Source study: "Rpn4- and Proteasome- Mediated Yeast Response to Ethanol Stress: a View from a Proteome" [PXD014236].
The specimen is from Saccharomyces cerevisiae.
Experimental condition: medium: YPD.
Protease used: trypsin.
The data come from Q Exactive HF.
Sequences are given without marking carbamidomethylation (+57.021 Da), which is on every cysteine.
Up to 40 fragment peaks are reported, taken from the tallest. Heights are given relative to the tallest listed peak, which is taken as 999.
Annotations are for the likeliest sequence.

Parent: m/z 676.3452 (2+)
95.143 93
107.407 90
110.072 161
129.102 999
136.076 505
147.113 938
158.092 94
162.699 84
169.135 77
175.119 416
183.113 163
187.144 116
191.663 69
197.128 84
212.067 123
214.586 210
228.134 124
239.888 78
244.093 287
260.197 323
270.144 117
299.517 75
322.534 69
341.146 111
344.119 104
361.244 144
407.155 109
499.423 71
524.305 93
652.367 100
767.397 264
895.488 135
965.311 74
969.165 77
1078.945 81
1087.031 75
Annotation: {"y1": 147.113, "y2": 260.197, "y3": 361.244, "y4": 524.305, "y5": 652.367, "y6": 767.397, "y7": 895.488, "b2": 228.134, "y1-H2O": 129.102, "internal NND": 344.119, "internal DQY": 407.155, "imm(Y)": 136.076}
Sequence: INNDKDQYTIK - firm, 99%
Chemical formula: C58H94N16O21; Calculated mass: 1350.6779 Da; Matched intensity: 57%; Backbone bonds with an ion: 8 of 10; Protein match: Serine/threonine-protein phosphatase 2A 56 kDa regulatory subunit delta isoform (RTS1, P38903); Species: Saccharomyces cerevisiae